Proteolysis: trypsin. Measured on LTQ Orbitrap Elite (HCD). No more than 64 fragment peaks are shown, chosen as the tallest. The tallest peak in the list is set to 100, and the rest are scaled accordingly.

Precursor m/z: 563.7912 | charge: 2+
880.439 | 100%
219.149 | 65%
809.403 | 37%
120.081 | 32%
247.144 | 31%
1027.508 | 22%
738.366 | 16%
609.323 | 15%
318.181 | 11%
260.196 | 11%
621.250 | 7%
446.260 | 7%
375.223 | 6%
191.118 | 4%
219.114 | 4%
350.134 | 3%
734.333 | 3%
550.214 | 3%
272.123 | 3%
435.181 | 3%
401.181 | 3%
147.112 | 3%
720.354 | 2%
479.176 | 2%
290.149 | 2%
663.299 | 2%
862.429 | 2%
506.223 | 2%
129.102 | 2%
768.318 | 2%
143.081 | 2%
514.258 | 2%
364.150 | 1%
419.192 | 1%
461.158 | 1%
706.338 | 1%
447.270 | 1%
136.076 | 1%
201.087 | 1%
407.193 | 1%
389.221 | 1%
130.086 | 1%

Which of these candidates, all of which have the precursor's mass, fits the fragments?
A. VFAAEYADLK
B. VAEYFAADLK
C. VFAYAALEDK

Answer: A
Matched b and y ion counts: 13 for A, 6 for B and 7 for C.

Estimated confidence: almost certain, 99%
Peak assignments: 120.08: immonium F, 129.10: y1-18, 130.09: y1-17, 136.08: immonium Y, 143.08: int(AA), 147.11: y1, 191.12: int(FA-28), 201.09: int(AE), 219.11: int(FA), 219.15: a2, 247.14: b2, 260.20: y2, 272.12: int(AAE), 290.15: int(FAA), 318.18: b3, 350.13: int(YAD), 364.15: int(AEY), 375.22: y3, 389.22: b4, 419.19: int(FAAE), 446.26: y4, 479.18: int(EYAD), 514.26: y9^2, 609.32: y5, 720.35: y6-18, 738.37: y6, 809.40: y7, 862.43: y8-18, 880.44: y8, 1027.51: y9